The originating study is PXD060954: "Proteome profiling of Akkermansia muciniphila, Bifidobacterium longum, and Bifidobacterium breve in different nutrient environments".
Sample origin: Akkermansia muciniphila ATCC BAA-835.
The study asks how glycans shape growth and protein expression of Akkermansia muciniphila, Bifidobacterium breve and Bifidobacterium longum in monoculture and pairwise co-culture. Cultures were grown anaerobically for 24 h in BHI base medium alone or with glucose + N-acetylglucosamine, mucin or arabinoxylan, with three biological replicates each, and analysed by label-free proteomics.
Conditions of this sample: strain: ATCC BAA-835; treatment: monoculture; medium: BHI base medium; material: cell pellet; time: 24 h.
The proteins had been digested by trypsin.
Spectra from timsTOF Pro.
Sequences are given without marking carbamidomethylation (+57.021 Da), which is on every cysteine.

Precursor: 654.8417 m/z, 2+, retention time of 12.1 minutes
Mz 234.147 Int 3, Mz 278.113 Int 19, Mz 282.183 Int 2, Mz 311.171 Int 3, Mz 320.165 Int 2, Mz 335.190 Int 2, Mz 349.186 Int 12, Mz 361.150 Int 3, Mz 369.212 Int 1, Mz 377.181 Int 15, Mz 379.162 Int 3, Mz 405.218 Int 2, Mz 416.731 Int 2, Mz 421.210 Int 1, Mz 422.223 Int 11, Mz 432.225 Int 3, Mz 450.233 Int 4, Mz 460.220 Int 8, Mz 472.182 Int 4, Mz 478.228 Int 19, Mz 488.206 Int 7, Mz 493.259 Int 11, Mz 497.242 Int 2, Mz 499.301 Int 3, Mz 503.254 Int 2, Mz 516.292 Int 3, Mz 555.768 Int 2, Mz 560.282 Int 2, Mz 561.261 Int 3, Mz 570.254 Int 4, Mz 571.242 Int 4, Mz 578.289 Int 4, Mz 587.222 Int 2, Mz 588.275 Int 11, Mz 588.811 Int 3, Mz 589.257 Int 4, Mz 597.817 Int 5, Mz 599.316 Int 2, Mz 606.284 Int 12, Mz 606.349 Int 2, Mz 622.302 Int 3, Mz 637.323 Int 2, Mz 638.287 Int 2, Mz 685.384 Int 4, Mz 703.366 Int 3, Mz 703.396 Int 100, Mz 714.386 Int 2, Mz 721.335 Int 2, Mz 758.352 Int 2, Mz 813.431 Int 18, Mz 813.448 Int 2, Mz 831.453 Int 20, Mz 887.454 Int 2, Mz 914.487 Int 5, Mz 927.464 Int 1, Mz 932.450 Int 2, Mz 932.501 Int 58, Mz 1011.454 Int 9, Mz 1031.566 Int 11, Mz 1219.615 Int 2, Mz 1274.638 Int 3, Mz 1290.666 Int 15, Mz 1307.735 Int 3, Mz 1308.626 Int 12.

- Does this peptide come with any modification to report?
  No, nothing to report.

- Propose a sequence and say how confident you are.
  {"GGYVTQPLASTSK": "confident, 99%"}

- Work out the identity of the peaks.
  234.147 is y2 | 335.190 is y3 | 422.223 is y4 | 493.259 is y5 | 606.349 is y6 | 703.396 is y7 | 831.453 is y8 | 932.501 is y9 | 1031.566 is y10 | 516.292 is y10^2+ | 597.817 is y11^2+ | 278.113 is b3 | 377.181 is b4 | 478.228 is b5 | 606.284 is b6 | 887.454 is b9 | 685.384 is y7-H2O | 813.448 is y8-H2O | 914.487 is y9-H2O | 588.811 is y11-H2O^2+ | 460.220 is b5-H2O | 588.275 is b6-H2O | 589.257 is b6-NH3 | 349.186 is a4 | 450.233 is a5 | 578.289 is a6 | 369.212 is internal PLAS | 421.210 is internal GYVT